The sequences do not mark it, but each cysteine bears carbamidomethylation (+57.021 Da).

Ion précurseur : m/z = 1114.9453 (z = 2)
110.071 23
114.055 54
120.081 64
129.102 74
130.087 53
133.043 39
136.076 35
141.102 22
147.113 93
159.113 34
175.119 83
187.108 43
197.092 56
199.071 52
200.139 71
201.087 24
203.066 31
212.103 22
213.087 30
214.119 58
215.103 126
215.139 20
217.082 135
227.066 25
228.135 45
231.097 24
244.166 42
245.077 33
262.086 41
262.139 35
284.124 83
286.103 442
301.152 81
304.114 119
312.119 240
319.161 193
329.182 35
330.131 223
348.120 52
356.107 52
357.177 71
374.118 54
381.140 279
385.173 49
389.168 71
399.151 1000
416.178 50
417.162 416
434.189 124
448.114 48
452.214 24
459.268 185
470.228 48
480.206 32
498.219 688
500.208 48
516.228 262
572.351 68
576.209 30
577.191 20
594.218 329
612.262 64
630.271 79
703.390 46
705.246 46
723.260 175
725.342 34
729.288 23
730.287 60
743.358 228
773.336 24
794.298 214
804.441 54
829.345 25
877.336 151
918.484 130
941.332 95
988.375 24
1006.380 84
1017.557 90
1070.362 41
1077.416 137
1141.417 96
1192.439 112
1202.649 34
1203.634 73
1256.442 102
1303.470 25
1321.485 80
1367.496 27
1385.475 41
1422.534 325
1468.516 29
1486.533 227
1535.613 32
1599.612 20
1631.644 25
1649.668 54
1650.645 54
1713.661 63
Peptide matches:
* (ac)-ATDSVNITEDAEM(ox)AECDGDK [99%]
Molecular formula: C86H137N23O42S2 | Theoretical neutral mass: 2227.8733 Da | Precursor mass error: +1.2 ppm | Explained intensity: 80% | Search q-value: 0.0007 | Protein match: E3 ubiquitin-protein ligase UBR7 (LOC118265343, A0A9R0CYQ5) | Taxon: Spodoptera frugiperda | Observed mass: 2227.876 Da | Order not fixed by the main ion series: none
Explained peaks: 399.151: b4-H2O; 498.219: b5-H2O; 286.103: int TDS-H2O; 417.162: b4; 594.218: y5; 1422.534: y13-CH4SO; 516.228: b5; 312.119: b3-H2O; 743.358: b7; 1486.533: y13; 330.131: b3; 794.298: y7; 319.161: y3; 723.260: y6; 877.336: y8-CH4SO; 1077.416: y10-CH4SO; 217.082: int TD; 215.103: b2; 434.189: y4; 304.114: int TDS; 1192.439: y11-CH4SO; 1256.442: y11; 1141.417: y10; 941.332: y8; 147.113: y1; 1006.380: y9-CH4SO; 301.152: y3-H2O; 1321.485: y12-CH4SO; 630.271: b6; 129.102: y1-H2O; 389.168: a4; 200.139: int NI-CO; 612.262: b6-H2O; 1713.661: y15; 214.119: int VN; 197.092: b2-H2O; 1649.668: y15-CH4SO; 114.055: b1; 130.087: y1-NH3; 199.071: int TD-H2O; 348.120: int AEM(ox); 416.178: y4-H2O; 448.114: int CDGD; 705.246: y6-H2O; 228.135: int NI; 187.108: a2; 1070.362: y9; 1385.475: y12; 133.043: Imm-C(cam); 262.139: y2; 329.182: int NIT; 725.342: b7-H2O; 245.077: int ED; 1535.613: y14-CH4SO; 203.066: int DS; 576.209: y5-H2O; 213.087: int TE-H2O; 1468.516: y13-H2O; 227.066: int ED-H2O; 201.087: int AE; 231.097: int TE; 215.139: int IT; 1599.612: y14; 577.191: y5-NH3

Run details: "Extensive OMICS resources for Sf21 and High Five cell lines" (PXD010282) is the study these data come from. Species listed for the study: Spodoptera frugiperda and Trichoplusia ni. Conditions of this sample: strain: Sf21; material: cells; extract: tryptic peptides, high pH reversed-phase prefractionated; method: MaxQuant Andromeda peak list, HCD FTMS. Enzyme used for proteolysis: trypsin. Processing: isotope clusters collapsed and converted to charge 1; other peaks left as measured.